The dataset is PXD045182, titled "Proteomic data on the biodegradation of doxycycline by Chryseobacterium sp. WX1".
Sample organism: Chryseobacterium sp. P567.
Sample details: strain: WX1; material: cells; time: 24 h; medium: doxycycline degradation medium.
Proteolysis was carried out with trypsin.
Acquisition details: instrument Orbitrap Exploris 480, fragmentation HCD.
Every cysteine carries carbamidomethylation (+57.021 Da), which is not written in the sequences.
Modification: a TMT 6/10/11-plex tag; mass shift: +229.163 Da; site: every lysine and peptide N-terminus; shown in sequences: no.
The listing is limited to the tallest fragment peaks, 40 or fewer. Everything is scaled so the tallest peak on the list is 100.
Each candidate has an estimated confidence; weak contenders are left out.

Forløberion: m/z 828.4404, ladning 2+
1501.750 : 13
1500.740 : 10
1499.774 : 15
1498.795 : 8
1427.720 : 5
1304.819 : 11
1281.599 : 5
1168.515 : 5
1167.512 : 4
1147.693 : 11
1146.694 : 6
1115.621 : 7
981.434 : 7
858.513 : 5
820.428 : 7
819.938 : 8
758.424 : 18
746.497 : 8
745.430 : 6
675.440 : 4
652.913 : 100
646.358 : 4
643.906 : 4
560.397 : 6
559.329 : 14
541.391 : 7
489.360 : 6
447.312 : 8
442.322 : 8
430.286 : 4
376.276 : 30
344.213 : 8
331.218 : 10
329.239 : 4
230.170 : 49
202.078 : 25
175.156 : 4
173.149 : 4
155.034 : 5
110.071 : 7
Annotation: 376.276: y1, 489.360: y2, 675.440: y3, 344.213: b1, 981.434: b6, 1167.512: b7, 230.170: intact tag, 1168.515: b7 isotope
Proposed sequence: NYSEEEWIK
Confidence: 0.90
Alternative assignments: n/a
Mods: only the fixed ones | Elemental formula: C70[13C]8H116N14[15N]2O23 | Observed mass: 1654.866 Da